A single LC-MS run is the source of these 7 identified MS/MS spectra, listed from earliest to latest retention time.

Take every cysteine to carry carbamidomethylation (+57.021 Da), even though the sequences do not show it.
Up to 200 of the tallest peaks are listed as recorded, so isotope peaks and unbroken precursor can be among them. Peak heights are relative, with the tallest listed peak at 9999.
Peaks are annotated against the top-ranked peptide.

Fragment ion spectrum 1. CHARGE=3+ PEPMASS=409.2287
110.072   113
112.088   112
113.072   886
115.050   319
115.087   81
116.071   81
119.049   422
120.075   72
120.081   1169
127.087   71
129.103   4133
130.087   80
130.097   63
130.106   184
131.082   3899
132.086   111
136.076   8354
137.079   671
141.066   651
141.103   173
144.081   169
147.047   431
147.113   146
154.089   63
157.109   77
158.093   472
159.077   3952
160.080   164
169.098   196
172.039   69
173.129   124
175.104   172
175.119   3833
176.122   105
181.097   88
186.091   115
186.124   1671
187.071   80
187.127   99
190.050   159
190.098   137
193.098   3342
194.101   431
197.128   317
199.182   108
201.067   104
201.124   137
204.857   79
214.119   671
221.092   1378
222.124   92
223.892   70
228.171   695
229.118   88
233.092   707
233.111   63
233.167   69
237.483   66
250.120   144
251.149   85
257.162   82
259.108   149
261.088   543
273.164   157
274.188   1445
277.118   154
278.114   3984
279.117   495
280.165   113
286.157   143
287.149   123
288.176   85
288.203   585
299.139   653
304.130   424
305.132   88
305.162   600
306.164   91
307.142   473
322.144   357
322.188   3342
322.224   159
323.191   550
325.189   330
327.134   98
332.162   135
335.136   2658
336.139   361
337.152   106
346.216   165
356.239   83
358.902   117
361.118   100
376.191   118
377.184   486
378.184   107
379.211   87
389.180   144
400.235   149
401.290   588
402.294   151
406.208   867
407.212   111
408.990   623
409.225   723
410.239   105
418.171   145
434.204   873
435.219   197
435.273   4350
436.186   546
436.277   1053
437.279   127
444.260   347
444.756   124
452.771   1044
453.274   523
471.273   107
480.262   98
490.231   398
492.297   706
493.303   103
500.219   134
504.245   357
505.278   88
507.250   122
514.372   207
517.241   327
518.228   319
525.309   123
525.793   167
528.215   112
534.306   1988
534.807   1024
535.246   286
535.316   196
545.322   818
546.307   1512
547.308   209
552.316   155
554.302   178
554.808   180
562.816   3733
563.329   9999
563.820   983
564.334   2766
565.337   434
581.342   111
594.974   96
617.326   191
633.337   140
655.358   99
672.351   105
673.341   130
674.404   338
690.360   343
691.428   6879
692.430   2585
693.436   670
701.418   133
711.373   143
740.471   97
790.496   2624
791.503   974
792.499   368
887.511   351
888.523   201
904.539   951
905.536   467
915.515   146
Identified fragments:
R-NH3 immonium: 112.088
F immonium: 120.081
a2: 131.082
a2 isotope: 132.086
Y immonium: 136.076
Y immonium isotope: 137.079
b2-H2O: 141.066
y1-H2O: 157.109
y1-NH3: 158.093
b2: 159.077
b2 isotope: 160.080
y1: 175.119
y1 isotope: 176.122
int. NV-CO: 186.124
int. NV-CO isotope: 187.127
int. GY-CO: 193.098
int. GY-CO isotope: 194.101
int. NV: 214.119
int. GY: 221.092
int. VK: 228.171
int. YN-CO: 250.120
int. KQ: 257.162
int. YN: 278.114
int. YN isotope: 279.117
b3-H2O: 304.130
b3-H2O isotope: 305.132
y2-NH3: 305.162
y2-NH3 isotope: 306.164
b3: 322.144
y2: 322.188
y2 isotope: 323.191
int. GYN: 335.136
int. GYN isotope: 336.139
y5++: 346.216
int. YNV: 377.184
int. YNV isotope: 378.184
b4-H2O: 418.171
int. GYNV: 434.204
y3: 435.273
b4: 436.186
y3 isotope: 436.277
y3 2nd isotope: 437.279
y7-NH3++: 444.260
y7++: 452.771
y7++ isotope: 453.274
int. YNVK: 505.278
b5-H2O: 517.241
b5-NH3: 518.228
y8-NH3++: 525.793
y8++: 534.306
y8++ isotope: 534.807
y4-H2O: 545.322
y4-NH3: 546.307
y4-NH3 isotope: 547.308
y9-NH3++: 554.302
y9-NH3++ isotope: 554.808
y9++: 562.816
y4: 563.329
y4 isotope: 564.334
y4 2nd isotope: 565.337
y5-NH3: 674.404
y5: 691.428
y5 isotope: 692.430
y5 2nd isotope: 693.436
y6: 790.496
y6 isotope: 791.503
y6 2nd isotope: 792.499
y7-NH3: 887.511
y7: 904.539
y7 isotope: 905.536
Proposed peptides: {"TGYNVKQLFR": "99%"}
Modifications: none
Intensity explained: 78%
Stretches of unproven order: none

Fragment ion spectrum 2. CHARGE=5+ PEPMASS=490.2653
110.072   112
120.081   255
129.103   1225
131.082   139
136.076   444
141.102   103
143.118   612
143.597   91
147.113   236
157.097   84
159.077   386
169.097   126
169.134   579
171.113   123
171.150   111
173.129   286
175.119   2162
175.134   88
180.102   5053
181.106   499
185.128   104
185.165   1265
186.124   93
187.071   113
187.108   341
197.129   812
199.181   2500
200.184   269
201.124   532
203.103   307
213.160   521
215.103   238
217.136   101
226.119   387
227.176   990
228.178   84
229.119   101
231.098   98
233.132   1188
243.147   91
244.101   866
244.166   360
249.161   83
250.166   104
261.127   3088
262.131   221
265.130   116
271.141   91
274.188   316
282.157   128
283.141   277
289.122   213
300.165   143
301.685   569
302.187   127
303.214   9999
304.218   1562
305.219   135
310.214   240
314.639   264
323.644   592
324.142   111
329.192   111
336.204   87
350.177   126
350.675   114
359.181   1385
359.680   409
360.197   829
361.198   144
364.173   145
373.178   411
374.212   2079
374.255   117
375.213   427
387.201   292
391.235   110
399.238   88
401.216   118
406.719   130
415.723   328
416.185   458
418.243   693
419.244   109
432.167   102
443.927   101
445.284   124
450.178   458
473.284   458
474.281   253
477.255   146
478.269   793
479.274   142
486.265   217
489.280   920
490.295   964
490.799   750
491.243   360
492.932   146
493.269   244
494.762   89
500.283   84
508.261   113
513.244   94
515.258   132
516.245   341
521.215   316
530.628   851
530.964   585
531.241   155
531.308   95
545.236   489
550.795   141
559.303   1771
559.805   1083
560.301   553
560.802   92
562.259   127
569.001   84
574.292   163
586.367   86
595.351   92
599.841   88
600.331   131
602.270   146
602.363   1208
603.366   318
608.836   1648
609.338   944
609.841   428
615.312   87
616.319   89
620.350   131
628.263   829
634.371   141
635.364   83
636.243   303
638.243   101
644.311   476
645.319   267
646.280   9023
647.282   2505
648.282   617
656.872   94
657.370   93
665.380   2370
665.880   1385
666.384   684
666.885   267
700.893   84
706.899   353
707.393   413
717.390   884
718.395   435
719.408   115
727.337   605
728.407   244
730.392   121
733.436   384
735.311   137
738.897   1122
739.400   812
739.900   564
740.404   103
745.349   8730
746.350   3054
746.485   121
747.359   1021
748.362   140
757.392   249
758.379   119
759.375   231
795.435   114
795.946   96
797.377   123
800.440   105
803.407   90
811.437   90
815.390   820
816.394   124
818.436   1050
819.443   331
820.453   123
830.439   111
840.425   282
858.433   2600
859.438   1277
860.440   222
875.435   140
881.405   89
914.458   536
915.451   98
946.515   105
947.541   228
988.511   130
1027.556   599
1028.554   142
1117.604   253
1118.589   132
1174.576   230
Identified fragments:
int. VG-CO: 129.103
y2-NH3++: 143.597
int. VG: 157.097
int. AD-CO: 159.077
y1: 175.119
int. LA: 185.128
int. VI-CO: 185.165
int. AD: 187.071
int. DV-CO: 187.108
int. II-CO: 199.181
int. II-CO isotope: 200.184
int. DL-CO: 201.124
a2: 203.103
int. VI: 213.160
int. DV: 215.103
int. II: 227.176
int. II isotope: 228.178
int. DL: 229.119
b2: 231.098
int. IM[Oxidation]-CO: 233.132
int. NK: 243.147
int. IM[Oxidation]: 261.127
int. IM[Oxidation] isotope: 262.131
int. VGN: 271.141
int. GNK: 300.165
y5++: 301.685
y5++ isotope: 302.187
y2: 303.214
y2 isotope: 304.218
y2 2nd isotope: 305.219
b6-H2O++: 314.639
b6++: 323.644
b6++ isotope: 324.142
int. M[Oxidation]LV: 360.197
int. M[Oxidation]LV isotope: 361.198
b7-H2O++: 364.173
b7++: 373.178
int. IIM[Oxidation]: 374.212
int. IIM[Oxidation] isotope: 375.213
b3: 387.201
int. VGNK: 399.238
y3-NH3: 401.216
y3: 418.243
y3 isotope: 419.244
y12+++: 443.927
int. VIIM[Oxidation]: 473.284
b9-H2O++: 477.255
b9++: 486.265
y13+++: 492.932
y13+++ isotope: 493.269
b5-H2O: 513.244
y14+++: 530.628
y14+++ isotope: 530.964
y10-NH3++: 550.795
y10++: 559.303
y10++ isotope: 559.805
y5: 602.363
y5 isotope: 603.366
y11++: 608.836
y11++ isotope: 609.338
y11++ 2nd isotope: 609.841
b11++: 616.319
b6: 646.280
b6 isotope: 647.282
b6 2nd isotope: 648.282
y12-NH3++: 656.872
y12-NH3++ isotope: 657.370
y12++: 665.380
y12++ isotope: 665.880
y12++ 2nd isotope: 666.384
y12++ 3rd isotope: 666.885
y13-CH4SO++: 706.899
y6: 717.390
y6 isotope: 718.395
b7-H2O: 727.337
y13++: 738.897
y13++ isotope: 739.400
y13++ 2nd isotope: 739.900
y13++ 3rd isotope: 740.404
b7: 745.349
b7 isotope: 746.350
b7 2nd isotope: 747.359
b7 3rd isotope: 748.362
y14++: 795.435
y7: 818.436
y7 isotope: 819.443
y7 2nd isotope: 820.453
a8: 830.439
b8-H2O: 840.425
b8: 858.433
b8 isotope: 859.438
b8 2nd isotope: 860.440
y10: 1117.604
Proposed peptides: {"TERGSDVIIM[Oxidation]LVGNKTDLADKR": "99%"}
Modifications: oxidation on M10
Intensity explained: 72%
Stretches of unproven order: T1-E2, G4-D6, G13-K15, L18-A19

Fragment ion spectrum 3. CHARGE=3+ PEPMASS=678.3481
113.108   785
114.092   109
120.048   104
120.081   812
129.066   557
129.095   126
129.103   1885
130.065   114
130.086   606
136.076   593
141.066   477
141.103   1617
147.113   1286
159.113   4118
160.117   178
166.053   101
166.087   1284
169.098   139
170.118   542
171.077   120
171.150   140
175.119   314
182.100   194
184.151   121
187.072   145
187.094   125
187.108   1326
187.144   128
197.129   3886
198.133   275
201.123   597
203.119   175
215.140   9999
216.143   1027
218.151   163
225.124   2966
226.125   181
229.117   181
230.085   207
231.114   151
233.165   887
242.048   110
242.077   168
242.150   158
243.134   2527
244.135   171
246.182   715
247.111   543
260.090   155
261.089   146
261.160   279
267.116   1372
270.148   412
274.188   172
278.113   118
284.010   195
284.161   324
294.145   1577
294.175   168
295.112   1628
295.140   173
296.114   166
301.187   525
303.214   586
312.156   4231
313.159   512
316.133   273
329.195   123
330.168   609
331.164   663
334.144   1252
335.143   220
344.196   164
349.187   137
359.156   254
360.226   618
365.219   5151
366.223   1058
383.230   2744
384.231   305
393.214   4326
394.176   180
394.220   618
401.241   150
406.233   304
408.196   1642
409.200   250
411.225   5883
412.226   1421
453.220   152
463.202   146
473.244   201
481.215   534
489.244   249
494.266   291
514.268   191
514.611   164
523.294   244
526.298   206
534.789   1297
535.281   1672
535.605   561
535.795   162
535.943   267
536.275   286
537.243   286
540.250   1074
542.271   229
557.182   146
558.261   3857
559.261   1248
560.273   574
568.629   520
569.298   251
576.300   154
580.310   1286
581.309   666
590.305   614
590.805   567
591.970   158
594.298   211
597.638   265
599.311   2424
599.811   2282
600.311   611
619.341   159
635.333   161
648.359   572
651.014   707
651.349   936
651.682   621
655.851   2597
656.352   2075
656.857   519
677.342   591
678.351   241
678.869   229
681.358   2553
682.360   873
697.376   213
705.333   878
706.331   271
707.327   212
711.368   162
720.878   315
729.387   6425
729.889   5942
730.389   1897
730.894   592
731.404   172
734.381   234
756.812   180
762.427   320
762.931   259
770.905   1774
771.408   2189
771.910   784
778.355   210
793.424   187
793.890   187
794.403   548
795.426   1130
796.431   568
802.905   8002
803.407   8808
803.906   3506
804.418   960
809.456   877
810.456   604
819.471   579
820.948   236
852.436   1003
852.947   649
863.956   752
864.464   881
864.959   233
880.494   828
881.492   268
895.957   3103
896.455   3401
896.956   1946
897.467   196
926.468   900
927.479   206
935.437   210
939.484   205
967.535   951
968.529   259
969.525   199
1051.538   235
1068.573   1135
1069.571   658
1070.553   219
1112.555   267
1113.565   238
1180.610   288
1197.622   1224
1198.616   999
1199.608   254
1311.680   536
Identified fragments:
F immonium: 120.081
y1-H2O: 129.103
y1-NH3: 130.086
Y immonium: 136.076
y1: 147.113
int. SV-CO: 159.113
int. SV-CO isotope: 160.117
int. SV-H2O: 169.098
int. SV: 187.108
int. LS: 201.123
a2: 215.140
a2 isotope: 216.143
b2-H2O: 225.124
b2-H2O isotope: 226.125
int. FI-CO: 233.165
b2: 243.134
b2 isotope: 244.135
y2: 246.182
int. VM[Oxidation]: 247.111
int. FI: 261.160
int. M[Oxidation]F-CO: 267.116
int. YN: 278.113
int. M[Oxidation]F: 295.112
int. M[Oxidation]F isotope: 296.114
int. AKT: 301.187
b3-H2O: 312.156
b3-H2O isotope: 313.159
int. SVM[Oxidation]-H2O: 316.133
b3: 330.168
int. SVM[Oxidation]: 334.144
y3: 360.226
int. M[Oxidation]FI: 408.196
int. M[Oxidation]FI isotope: 409.200
b4-H2O: 411.225
b4-H2O isotope: 412.226
int. SVM[Oxidation]F: 481.215
y4: 523.294
y10++: 534.789
int. M[Oxidation]FIE: 537.243
b5-H2O: 558.261
b5-H2O isotope: 559.261
y15+++: 568.629
y5: 580.310
y5 isotope: 581.309
y11-H2O++: 590.305
y11-H2O++ isotope: 590.805
y16+++: 597.638
y11++: 599.311
y11++ isotope: 599.811
y11++ 2nd isotope: 600.311
y17+++: 635.333
y12++: 655.851
y12++ isotope: 656.352
y12++ 2nd isotope: 656.857
parent+++: 678.351
y6: 681.358
y6 isotope: 682.360
b6-H2O: 705.333
b6-H2O isotope: 706.331
y13-NH3++: 720.878
y13++: 729.387
y13++ isotope: 729.889
y13++ 2nd isotope: 730.389
y13++ 3rd isotope: 730.894
y14-CH4SO++: 770.905
y14-CH4SO++ isotope: 771.408
y14-CH4SO++ 2nd isotope: 771.910
y14++: 802.905
y14++ isotope: 803.407
y14++ 2nd isotope: 803.906
y7: 809.456
y7 isotope: 810.456
y15++: 852.436
y16-CH4SO++: 863.956
y16-CH4SO++ isotope: 864.464
y16-CH4SO++ 2nd isotope: 864.959
y8: 880.494
y8 isotope: 881.492
y16++: 895.957
y16++ isotope: 896.455
y16++ 2nd isotope: 896.956
y10-NH3: 1051.538
y10: 1068.573
y10 isotope: 1069.571
y11: 1197.622
y11 isotope: 1198.616
Proposed peptides: {"ELSVM[Oxidation]FIETSAKTGYNVK": "99%"}
Modifications: oxidation on M5
Intensity explained: 71%
Stretches of unproven order: T9-S10

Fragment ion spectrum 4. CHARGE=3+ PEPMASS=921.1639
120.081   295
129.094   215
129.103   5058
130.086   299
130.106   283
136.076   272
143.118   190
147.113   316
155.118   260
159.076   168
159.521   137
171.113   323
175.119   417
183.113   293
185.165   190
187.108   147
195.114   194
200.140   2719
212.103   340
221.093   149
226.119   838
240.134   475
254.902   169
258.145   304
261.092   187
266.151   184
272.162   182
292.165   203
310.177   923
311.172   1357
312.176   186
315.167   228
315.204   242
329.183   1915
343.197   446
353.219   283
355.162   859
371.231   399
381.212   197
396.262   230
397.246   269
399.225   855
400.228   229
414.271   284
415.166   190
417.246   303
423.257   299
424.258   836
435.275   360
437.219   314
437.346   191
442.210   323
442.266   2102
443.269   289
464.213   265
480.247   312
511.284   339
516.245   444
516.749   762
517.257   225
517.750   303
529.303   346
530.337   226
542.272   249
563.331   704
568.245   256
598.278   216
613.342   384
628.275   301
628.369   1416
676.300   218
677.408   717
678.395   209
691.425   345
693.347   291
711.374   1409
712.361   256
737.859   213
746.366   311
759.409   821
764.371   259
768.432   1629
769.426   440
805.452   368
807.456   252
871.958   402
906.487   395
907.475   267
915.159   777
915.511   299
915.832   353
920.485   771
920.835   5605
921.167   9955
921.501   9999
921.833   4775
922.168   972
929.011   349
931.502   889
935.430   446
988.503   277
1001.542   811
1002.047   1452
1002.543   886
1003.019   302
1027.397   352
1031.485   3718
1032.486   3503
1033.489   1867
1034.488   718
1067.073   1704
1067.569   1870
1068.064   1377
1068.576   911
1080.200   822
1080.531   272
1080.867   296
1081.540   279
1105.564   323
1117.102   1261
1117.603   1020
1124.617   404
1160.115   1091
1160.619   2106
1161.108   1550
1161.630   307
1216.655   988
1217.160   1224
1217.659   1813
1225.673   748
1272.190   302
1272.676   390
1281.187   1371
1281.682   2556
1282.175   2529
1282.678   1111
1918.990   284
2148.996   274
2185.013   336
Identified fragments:
F immonium: 120.081
Y immonium: 136.076
y1: 175.119
b2-NH3: 183.113
b2: 200.140
b3-H2O: 311.172
b3-H2O isotope: 312.176
b3: 329.183
int. KEL-H2O: 353.219
int. KEL: 371.231
a4: 414.271
b4-H2O: 424.258
y3: 435.275
b4: 442.266
b4 isotope: 443.269
b5-H2O: 511.284
b5: 529.303
y4: 563.331
y10++: 613.342
b6: 628.369
y5: 691.425
b7: 759.409
b8: 906.487
parent-NH3+++: 915.159
parent+++: 920.835
parent+++ isotope: 921.167
parent+++ 2nd isotope: 921.501
parent+++ 3rd isotope: 921.833
y17++: 1001.542
y17++ isotope: 1002.047
y17++ 2nd isotope: 1002.543
y18++: 1067.073
y18++ isotope: 1067.569
y18++ 2nd isotope: 1068.064
y9: 1124.617
y20++: 1160.115
y20++ isotope: 1160.619
y21++: 1216.655
y21++ isotope: 1217.160
y21++ 2nd isotope: 1217.659
y10: 1225.673
y22-H2O++: 1272.190
y22++: 1281.187
y22++ isotope: 1281.682
y22++ 2nd isotope: 1282.175
y22++ 3rd isotope: 1282.678
Proposed peptides: {"AKELSVMFIETSAKTGYNVKQLFR via the M+1 peak": "90%"}
Modifications: none
Intensity explained: 59%
Stretches of unproven order: A1-K2, I9-K14, G16-V19, L22-F23

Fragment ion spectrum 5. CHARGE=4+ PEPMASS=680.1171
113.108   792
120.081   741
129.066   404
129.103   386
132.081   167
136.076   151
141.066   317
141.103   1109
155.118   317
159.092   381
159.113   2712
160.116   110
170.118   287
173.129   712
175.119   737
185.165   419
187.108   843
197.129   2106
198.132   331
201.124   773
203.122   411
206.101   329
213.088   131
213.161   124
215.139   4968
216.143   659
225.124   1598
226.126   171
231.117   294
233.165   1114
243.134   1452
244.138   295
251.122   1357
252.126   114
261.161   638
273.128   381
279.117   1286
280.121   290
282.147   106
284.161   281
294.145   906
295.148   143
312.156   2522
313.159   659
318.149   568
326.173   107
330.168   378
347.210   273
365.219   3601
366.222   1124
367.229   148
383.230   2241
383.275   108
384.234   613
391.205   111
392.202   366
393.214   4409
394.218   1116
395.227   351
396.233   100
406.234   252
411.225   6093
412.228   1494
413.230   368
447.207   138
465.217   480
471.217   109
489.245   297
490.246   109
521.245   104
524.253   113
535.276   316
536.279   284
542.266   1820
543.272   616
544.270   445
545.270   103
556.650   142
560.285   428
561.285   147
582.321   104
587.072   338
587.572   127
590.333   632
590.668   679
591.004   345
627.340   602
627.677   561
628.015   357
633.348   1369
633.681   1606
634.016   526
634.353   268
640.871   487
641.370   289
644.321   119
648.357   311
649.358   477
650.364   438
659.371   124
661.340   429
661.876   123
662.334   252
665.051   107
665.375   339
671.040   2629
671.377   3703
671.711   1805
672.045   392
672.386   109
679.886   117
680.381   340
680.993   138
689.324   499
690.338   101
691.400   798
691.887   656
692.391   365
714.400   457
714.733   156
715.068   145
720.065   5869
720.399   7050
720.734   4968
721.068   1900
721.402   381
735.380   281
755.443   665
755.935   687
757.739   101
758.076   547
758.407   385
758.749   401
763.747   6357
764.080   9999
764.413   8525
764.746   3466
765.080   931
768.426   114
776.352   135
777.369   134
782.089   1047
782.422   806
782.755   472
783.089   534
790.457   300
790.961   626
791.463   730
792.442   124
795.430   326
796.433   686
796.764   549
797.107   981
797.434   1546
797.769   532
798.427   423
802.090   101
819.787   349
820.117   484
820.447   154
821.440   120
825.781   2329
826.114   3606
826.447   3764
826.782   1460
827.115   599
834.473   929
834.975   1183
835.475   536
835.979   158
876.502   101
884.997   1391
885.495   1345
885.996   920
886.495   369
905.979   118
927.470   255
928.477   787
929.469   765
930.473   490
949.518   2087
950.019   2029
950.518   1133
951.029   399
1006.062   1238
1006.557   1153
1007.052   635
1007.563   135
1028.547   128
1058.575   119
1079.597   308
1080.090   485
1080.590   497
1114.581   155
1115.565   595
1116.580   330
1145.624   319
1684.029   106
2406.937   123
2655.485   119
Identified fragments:
F immonium: 120.081
Y immonium: 136.076
int. SV-CO: 159.113
int. SV-CO isotope: 160.116
int. LS-CO: 173.129
y1: 175.119
int. SV: 187.108
int. LS: 201.124
int. VM-CO: 203.122
a2: 215.139
a2 isotope: 216.143
b2-H2O: 225.124
b2-H2O isotope: 226.126
int. VM: 231.117
int. FI-CO: 233.165
b2: 243.134
b2 isotope: 244.138
int. MF-CO: 251.122
int. MF-CO isotope: 252.126
int. FI: 261.161
int. MF: 279.117
int. MF isotope: 280.121
b3-H2O: 312.156
b3-H2O isotope: 313.159
int. SVM: 318.149
b3: 330.168
int. MFI: 392.202
b4-H2O: 411.225
b4-H2O isotope: 412.228
b4-H2O 2nd isotope: 413.230
int. SVMF: 465.217
int. MFIE: 521.245
b5-H2O: 542.266
b5-H2O isotope: 543.272
y14+++: 556.650
y15+++: 590.333
y15+++ isotope: 590.668
y15+++ 2nd isotope: 591.004
y16+++: 633.348
y16+++ isotope: 633.681
y16+++ 2nd isotope: 634.016
y16+++ 3rd isotope: 634.353
y10++: 640.871
y10++ isotope: 641.370
y17+++: 671.040
y17+++ isotope: 671.377
y17+++ 2nd isotope: 671.711
y17+++ 3rd isotope: 672.045
y11++: 691.400
y18+++: 720.065
y18+++ isotope: 720.399
y18+++ 2nd isotope: 720.734
y18+++ 3rd isotope: 721.068
y12++: 755.443
y19+++: 763.747
y19+++ isotope: 764.080
y19+++ 2nd isotope: 764.413
y19+++ 3rd isotope: 764.746
y13++: 790.961
y13++ isotope: 791.463
y21+++: 825.781
y21+++ isotope: 826.114
y21+++ 2nd isotope: 826.447
y21+++ 3rd isotope: 826.782
y14++: 834.473
y14++ isotope: 834.975
y14++ 2nd isotope: 835.475
y14++ 3rd isotope: 835.979
y15++: 884.997
y15++ isotope: 885.495
y15++ 2nd isotope: 885.996
y15++ 3rd isotope: 886.495
y16++: 949.518
y16++ isotope: 950.019
y16++ 2nd isotope: 950.518
y17++: 1006.062
y17++ isotope: 1006.557
y17++ 2nd isotope: 1007.052
y18++: 1079.597
y18++ isotope: 1080.090
y18++ 2nd isotope: 1080.590
Proposed peptides: {"ELSVMFIETSAKTGYNVKQLFRR": "99%"}
Modifications: none
Intensity explained: 71%
Stretches of unproven order: E1-L2, G14-R22

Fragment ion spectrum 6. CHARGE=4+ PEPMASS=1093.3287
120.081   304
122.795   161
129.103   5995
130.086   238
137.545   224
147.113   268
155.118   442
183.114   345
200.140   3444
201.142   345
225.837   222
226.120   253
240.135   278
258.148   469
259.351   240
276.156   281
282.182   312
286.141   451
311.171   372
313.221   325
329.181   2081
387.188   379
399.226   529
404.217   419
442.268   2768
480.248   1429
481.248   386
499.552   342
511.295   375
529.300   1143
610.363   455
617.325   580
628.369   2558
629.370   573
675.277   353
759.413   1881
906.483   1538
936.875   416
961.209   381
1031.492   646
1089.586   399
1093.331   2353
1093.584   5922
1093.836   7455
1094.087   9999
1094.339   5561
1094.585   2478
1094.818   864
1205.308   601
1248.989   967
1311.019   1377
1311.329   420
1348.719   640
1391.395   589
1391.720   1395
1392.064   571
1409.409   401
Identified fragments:
F immonium: 120.081
y1-H2O: 129.103
y1-NH3: 130.086
y1: 147.113
b2-NH3: 183.114
b2: 200.140
b2 isotope: 201.142
y2-H2O: 258.148
y2: 276.156
int. ALP: 282.182
b3-H2O: 311.171
b3: 329.181
y3-NH3: 387.188
y3: 404.217
b4: 442.268
b5-H2O: 511.295
b5: 529.300
b6-H2O: 610.363
y5: 617.325
b6: 628.369
b6 isotope: 629.370
b7: 759.413
b8: 906.483
y9: 1031.492
parent++++: 1093.331
parent++++ isotope: 1093.584
parent++++ 2nd isotope: 1093.836
parent++++ 3rd isotope: 1094.087
Proposed peptides: {"AKELSVMFIETSAKTGYNVKQLFRRVASALPGMENVQEK": "90%"}
Modifications: none
Intensity explained: 70%
Stretches of unproven order: A1-K2, I9-L30, P31-E34, N35-V36

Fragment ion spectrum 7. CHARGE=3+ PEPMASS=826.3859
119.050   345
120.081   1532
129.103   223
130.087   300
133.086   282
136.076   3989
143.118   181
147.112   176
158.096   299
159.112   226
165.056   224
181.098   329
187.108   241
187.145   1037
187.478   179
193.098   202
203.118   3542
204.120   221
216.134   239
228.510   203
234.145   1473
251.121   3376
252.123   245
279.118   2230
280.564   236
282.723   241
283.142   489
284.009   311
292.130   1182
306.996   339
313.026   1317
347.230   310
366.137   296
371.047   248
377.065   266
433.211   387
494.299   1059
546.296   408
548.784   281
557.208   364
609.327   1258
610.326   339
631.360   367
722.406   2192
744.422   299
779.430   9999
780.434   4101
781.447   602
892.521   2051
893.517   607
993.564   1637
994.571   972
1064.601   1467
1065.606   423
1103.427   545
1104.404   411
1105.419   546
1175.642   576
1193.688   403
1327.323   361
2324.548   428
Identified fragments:
F immonium: 120.081
y1-H2O: 129.103
y1-NH3: 130.087
Y immonium: 136.076
y1: 147.112
y2-H2O: 216.134
y2: 234.145
a2: 251.121
a2 isotope: 252.123
b2: 279.118
int. YQ: 292.130
y3: 347.230
int. GIDF: 433.211
y4: 494.299
b4: 557.208
y5: 609.327
y5 isotope: 610.326
y6: 722.406
y7: 779.430
y7 isotope: 780.434
y8: 892.521
y8 isotope: 893.517
y9: 993.564
y9 isotope: 994.571
y10: 1064.601
y10 isotope: 1065.606
b9-H2O: 1103.427
b9-NH3: 1104.404
y11-NH3: 1175.642
Proposed peptides: {"FMYDSFDNTYQATIGIDFLSK via the M+1 peak": "90%"}
Modifications: none
Intensity explained: 74%
Stretches of unproven order: F1-M2, Y3-D4, S5-Q11

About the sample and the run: Sample origin: Homo sapiens. Proteins were digested with trypsin. Fragmentation technique: HCD.